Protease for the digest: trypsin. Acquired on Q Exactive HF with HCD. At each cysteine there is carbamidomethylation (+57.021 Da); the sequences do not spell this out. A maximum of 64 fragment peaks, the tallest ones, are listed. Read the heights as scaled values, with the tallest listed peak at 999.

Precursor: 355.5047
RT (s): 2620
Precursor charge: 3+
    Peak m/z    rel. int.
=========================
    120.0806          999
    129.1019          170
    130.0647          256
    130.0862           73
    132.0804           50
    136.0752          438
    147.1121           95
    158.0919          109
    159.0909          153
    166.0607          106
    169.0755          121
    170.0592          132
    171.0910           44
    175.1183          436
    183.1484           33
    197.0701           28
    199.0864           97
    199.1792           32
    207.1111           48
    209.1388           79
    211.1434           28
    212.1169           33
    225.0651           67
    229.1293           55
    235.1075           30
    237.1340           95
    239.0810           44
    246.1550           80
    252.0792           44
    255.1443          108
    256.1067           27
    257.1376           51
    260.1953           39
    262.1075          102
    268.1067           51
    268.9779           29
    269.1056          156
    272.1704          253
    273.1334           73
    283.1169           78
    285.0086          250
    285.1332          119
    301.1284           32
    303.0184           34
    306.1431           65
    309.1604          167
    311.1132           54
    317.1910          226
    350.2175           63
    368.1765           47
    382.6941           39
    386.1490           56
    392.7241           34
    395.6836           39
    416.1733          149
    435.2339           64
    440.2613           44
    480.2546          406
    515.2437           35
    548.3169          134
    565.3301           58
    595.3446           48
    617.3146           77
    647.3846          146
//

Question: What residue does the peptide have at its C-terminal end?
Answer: R, that is, arginine.

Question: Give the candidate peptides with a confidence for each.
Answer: NWFHYAAR
Probability: 0.99

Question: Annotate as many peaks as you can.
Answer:
- imm F, 120.0806
- imm Y, 136.0752
- y1-NH3, 158.0919
- imm W, 159.0909
- y1, 175.1183
- int. YA-CO, 207.1111
- y2-NH3, 229.1293
- int. YA, 235.1075
- y2, 246.1550
- int. FH-CO, 257.1376
- a2, 273.1334
- b2-H2O, 283.1169
- int. FH, 285.1332
- b2, 301.1284
- int. YAA, 306.1431
- y5++, 309.1604
- y3, 317.1910
- y6++, 382.6941
- y4, 480.2546
- y5, 617.3146
Apparently also in the isolation window: FMHVLYPR (3+, m/z 354.85): y2 272.1704, b3 416.1733, y3 435.2339, b4 515.2437, y4 548.3169, y5 647.3846